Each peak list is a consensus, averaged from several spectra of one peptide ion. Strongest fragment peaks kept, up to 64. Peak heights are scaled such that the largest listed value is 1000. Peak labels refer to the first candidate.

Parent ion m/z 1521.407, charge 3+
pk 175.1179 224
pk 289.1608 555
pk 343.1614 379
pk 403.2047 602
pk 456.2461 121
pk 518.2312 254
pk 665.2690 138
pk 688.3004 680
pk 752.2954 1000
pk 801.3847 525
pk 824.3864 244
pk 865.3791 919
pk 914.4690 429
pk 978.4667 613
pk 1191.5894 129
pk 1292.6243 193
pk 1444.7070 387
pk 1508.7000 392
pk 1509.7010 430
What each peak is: 175.1179 [y1], 289.1608 [y2], 403.2047 [y3], 518.2312 [y4], 665.2690 [y5], 688.3004 [y6-CH4SO], 752.2954 [y6], 801.3847 [y7-CH4SO], 865.3791 [y7]
Top candidate: VDSLTDEIKFFKC[+57.0215]LYEGEITQIQSHISDTSIVLSM[+15.9949]DNNR
How sure: low
Alternatives: none close

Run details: The sample analysed here came from Homo sapiens. The method of fragmentation was HCD.